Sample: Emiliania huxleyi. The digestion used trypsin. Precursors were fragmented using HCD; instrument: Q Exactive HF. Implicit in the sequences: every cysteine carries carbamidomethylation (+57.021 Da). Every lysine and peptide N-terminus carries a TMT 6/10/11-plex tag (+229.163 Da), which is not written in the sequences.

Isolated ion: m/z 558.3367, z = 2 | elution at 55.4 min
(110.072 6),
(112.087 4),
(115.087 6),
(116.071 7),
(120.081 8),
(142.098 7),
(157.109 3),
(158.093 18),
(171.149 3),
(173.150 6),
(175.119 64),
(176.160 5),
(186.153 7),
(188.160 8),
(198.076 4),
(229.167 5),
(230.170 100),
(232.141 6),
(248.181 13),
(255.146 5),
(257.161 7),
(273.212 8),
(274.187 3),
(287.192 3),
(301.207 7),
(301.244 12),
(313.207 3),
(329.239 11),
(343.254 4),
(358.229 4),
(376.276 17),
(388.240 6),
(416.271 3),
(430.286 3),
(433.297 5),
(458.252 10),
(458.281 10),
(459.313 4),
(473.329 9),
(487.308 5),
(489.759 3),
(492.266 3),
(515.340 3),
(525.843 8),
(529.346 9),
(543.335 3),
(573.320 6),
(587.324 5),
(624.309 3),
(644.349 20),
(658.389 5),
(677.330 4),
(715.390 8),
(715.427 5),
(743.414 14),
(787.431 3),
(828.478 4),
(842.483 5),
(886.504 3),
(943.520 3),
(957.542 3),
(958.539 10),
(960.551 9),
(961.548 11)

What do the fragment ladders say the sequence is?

The precursor ion (m/z 558.3367, charge 2+) has a neutral mass of 1114.659 Da.

y ions in order from the C-terminus, measured from water plus a proton (19.018):
y1 175.119: +156.101 = R
y2 274.187: +99.068 = V
y ion 529.346: +255.159 = possibly R + V
y ion 658.389: +129.043 = E
y ion 787.431: +129.042 = E
From the final y ion to the whole peptide (MH+): 328.24 = V with the terminal +229.16

For the b series, read from the N-terminus and start from a proton (1.007):
b1 329.239: +328.232 = V with the terminal +229.16
b2 458.281: +129.042 = E
b3 587.324: +129.043 = E
b4 644.349: +57.025 = G
b5 743.414: +99.065 = V
b6 842.483: +99.069 = V
Gap from the last b ion to MH+ - H2O: 255.17 = possibly R + V

Peptide match VEEGVVVR; calc. mass 1114.655 Da.

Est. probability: 99%
Labelled peaks: 175.119 y1+ +R, 274.187 y2+ +V, 529.346 y5+ +GVV, 658.389 y6+ +E, 787.431 y7+ +E, 329.239 b1+ +V, 458.281 b2+ +E, 587.324 b3+ +E, 644.349 b4+ +G, 743.414 b5+ +V, 842.483 b6+ +V, 157.109 y1-H2O+, 158.093 y1-NH3+, 257.161 y2-NH3+, 301.244 a1+, 430.286 a2+, 112.087 imm R-NH3, 230.170 cleaved tag